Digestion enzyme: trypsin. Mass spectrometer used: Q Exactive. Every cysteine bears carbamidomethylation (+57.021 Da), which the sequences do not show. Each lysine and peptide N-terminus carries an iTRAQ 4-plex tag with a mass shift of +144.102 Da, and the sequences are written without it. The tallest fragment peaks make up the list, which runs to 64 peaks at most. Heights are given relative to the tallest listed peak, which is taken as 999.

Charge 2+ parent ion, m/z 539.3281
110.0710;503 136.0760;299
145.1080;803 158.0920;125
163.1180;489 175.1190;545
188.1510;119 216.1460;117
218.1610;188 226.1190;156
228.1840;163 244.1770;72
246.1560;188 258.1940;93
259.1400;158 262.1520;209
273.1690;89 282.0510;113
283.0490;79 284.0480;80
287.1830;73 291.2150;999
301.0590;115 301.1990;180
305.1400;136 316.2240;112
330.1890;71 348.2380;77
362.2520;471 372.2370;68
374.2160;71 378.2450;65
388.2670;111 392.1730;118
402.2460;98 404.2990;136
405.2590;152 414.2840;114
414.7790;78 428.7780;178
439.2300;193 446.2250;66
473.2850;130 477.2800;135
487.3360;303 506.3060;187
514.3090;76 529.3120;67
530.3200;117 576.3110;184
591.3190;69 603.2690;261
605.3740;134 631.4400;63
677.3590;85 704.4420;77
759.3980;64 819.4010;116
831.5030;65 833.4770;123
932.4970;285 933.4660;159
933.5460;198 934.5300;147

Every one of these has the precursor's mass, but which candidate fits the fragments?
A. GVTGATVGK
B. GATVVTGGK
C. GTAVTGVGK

GATVVTGGK, labeled B. Ion types: b and y; matched: 4 for A, 9 for B and 6 for C.

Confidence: 0.99
Peak labels:
291.2150,y1
348.2380,y2
405.2590,y3
506.3060,y4
605.3740,y5
704.4420,y6
273.1690,b2
374.2160,b3
473.2850,b4
530.3200,prec-H2O++
145.1080,whole tag